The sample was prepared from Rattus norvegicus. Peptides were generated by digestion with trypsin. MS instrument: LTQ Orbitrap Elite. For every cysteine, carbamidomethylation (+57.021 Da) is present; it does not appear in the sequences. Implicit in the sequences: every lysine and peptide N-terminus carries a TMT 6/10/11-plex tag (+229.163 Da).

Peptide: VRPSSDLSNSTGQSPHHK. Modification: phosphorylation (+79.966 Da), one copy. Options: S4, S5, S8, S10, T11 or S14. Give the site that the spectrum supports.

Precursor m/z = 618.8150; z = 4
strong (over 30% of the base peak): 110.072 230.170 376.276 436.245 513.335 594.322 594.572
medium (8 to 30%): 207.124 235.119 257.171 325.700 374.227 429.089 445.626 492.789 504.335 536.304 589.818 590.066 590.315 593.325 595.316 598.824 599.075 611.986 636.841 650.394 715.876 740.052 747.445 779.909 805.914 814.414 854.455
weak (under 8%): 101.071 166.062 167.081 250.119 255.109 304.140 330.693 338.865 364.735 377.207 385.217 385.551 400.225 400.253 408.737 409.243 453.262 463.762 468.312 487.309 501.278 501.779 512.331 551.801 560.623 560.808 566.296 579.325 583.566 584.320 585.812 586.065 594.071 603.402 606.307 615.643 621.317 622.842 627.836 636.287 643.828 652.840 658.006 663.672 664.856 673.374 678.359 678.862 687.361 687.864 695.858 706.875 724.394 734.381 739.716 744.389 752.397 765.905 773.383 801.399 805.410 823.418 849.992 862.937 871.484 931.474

With the modification at S14, the peptide reads VRPSSDLSNSTGQS(ph)PHHK. The observation of b11²⁺ at 687.361, b12²⁺ at 715.876 and b13²⁺ at 779.909 is consistent with S14 and inconsistent with T11. It is S14, and not S10, that fits b10²⁺ at 636.841, b12²⁺ at 715.876 and b13²⁺ at 779.909. Judged by b9²⁺ at 593.325, b10²⁺ at 636.841 and b13²⁺ at 779.909, the fit is to S14 and not to S8.

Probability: 99%
Fragment matches: 594.57 precursor-H3PO4⁴⁺ M+1, 513.34 y2, 594.32 precursor-H3PO4⁴⁺, 376.28 y1, 436.25 b6²⁺, 230.17 intact tag, 110.07 immonium H, 374.23 y4²⁺, 814.41 b14-H3PO4²⁺, 257.17 y2²⁺, 235.12 internal PH, 747.45 y4, 593.33 b9²⁺, 650.39 y3, 854.46 b6-NH3, 779.91 b13²⁺, 636.84 b10²⁺, 715.88 b12²⁺, 325.70 y3²⁺, 595.32 y9-H3PO4²⁺, 536.30 b8²⁺, 492.79 b7²⁺, 207.12 internal PH-CO, 101.07 immonium Q, 706.88 b12-H2O²⁺, 695.86 y11-H3PO4²⁺, 687.86 b11²⁺ M+1, 468.31 b2-NH3, 752.40 y12-H3PO4²⁺, 408.74 y5-H3PO4²⁺, 687.36 b11²⁺, 871.48 b6, 551.80 y8-H3PO4²⁺, 678.86 b11-H2O²⁺ M+1, 627.84 b10-H2O²⁺, 584.32 b9-H2O²⁺, 862.94 b15-H3PO4²⁺, 501.78 y7-H3PO4²⁺ M+1, 678.36 b11-H2O²⁺, 931.47 b16-H3PO4²⁺, 501.28 y7-H3PO4²⁺